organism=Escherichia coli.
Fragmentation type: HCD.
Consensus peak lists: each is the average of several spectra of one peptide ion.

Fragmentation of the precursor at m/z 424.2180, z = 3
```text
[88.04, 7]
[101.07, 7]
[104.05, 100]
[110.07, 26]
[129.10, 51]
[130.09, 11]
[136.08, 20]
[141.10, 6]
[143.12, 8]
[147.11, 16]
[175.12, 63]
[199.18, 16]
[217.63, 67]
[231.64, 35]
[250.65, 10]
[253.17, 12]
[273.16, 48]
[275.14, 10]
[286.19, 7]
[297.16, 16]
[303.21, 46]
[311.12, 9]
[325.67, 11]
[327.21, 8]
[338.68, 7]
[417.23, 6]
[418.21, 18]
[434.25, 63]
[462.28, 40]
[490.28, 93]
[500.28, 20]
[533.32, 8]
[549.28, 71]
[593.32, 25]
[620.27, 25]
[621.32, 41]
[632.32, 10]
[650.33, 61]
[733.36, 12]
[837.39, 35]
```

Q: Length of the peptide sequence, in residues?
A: The peptide is 10 residues long.

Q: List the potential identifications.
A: LRGYMTDMKR
Confidence: near certain, 99%
Other candidates: n/a

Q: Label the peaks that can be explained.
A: 88.04 [Imm-D]; 104.05 [Imm-M]; 136.08 [Imm-Y]; 175.12 [y(1)+]; 217.63 [y(3)++]; 253.17 [b(2)-NH3+]; 275.14 [y(4)++]; 286.19 [y(2)-NH3+]; 303.21 [y(2)+]; 325.67 [y(5)++]; 327.21 [b(3)+]; 417.23 [y(3)-NH3+]; 418.21 [parent-H2O+++]; 434.25 [y(3)+]; 462.28 [a(4)+]; 490.28 [b(4)+]; 549.28 [y(4)+]; 593.32 [a(5)+]; 621.32 [b(5)+]; 632.32 [y(5)-H2O+]; 650.33 [y(5)+]; 837.39 [b(7)+]

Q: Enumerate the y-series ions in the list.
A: y1, y2, y3, y4 and y5.

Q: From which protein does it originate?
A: Ketol-acid reductoisomerase (NADP(+)) (ilvC, P05793), residues 477 to 486.